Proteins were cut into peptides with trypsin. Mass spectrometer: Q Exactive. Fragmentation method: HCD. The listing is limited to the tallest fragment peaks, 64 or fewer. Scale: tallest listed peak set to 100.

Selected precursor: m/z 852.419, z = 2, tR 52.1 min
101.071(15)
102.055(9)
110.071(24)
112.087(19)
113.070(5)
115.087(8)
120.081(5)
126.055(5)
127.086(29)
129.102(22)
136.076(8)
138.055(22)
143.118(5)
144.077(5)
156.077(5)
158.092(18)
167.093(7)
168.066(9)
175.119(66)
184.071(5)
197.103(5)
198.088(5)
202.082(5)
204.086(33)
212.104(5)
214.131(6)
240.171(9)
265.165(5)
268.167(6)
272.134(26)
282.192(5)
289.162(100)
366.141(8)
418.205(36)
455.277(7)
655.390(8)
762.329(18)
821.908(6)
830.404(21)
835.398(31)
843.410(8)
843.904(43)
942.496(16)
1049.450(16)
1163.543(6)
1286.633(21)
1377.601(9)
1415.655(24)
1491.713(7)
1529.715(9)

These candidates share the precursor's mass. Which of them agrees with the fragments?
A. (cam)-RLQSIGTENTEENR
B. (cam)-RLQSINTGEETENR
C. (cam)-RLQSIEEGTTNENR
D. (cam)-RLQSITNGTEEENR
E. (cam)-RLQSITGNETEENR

A, peptide (cam)-RLQSIGTENTEENR. Matched b and y ions per candidate: 13 for A, 11 for B, 11 for C, 11 for D and 11 for E.

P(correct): 0.85
Fragment annotation: y2 289.162, y1 175.119, precursor-NH3²⁺ 843.904, y3 418.205, y2-NH3 272.134, b12 1415.655, b11 1286.633, immonium R-NH3 112.087, y6 762.329, y1-NH3 158.092, y9 1049.450, b8 942.496, immonium Q 101.071, immonium E 102.055, b13 1529.715, y12 1377.601, precursor-H2O²⁺ 843.410, b5 655.390, b3 455.277, b1 214.131